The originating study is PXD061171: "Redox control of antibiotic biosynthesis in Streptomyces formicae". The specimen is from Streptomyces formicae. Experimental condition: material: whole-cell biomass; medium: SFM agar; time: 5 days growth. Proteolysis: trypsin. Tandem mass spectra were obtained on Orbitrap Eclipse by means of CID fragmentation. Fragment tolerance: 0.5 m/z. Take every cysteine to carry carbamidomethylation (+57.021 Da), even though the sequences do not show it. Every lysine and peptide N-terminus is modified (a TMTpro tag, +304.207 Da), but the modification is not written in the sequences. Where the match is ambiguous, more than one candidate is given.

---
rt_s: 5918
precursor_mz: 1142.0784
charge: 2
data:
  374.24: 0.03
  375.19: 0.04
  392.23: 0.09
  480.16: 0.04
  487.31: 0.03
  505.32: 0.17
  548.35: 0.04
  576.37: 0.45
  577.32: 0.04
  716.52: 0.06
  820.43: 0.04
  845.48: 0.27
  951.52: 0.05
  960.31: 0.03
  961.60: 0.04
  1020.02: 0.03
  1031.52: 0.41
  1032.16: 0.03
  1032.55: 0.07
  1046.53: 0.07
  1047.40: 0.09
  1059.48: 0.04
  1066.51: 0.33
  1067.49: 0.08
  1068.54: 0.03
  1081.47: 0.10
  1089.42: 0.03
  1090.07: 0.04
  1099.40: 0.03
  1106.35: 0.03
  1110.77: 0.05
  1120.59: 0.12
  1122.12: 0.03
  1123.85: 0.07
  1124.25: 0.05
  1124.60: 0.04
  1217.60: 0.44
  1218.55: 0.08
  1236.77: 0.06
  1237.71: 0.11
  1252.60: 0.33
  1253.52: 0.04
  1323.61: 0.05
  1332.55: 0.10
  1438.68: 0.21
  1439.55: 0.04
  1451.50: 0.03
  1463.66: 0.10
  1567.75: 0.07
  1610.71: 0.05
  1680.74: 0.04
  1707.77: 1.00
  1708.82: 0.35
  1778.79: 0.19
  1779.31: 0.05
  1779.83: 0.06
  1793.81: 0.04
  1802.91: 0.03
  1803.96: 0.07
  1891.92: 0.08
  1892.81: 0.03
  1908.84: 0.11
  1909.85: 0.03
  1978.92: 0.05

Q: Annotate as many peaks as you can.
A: {"375.19": "y3", "716.52": "y6", "845.48": "y7", "1031.52": "y9", "1217.60": "y11", "1332.55": "y12", "1463.66": "y13", "1610.71": "y14", "1707.77": "y15", "1778.79": "y16", "1891.92": "y17", "392.23": "b1", "505.32": "b2", "576.37": "b3", "820.43": "b5", "951.52": "b6", "1066.51": "b7", "1252.60": "b9", "1323.61": "b10", "1438.68": "b11", "1567.75": "b12", "1680.74": "b13", "1793.81": "b14", "1908.84": "b15", "487.31": "b2-H2O", "1120.59": "b8-NH3", "548.35": "a3", "577.32": "b3 13C", "1067.49": "b7 13C", "1218.55": "y11 13C", "1253.52": "b9 13C", "1439.55": "b11 13C", "1708.82": "y15 13C", "1892.81": "y17 13C", "1909.85": "b15 13C"}

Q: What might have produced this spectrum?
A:
#1 SLAPFMDADADEILDVTR (0.99)

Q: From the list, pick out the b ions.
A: b1, b2, b3, b5, b6, b7, b9, b10, b11, b12, b13, b14 and b15.

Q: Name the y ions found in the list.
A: y3, y6, y7, y9, y11, y12, y13, y14, y15, y16 and y17.

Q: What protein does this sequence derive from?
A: Aminopeptidase N (KY5_1979c, A0A291Q691), residues 213 to 230.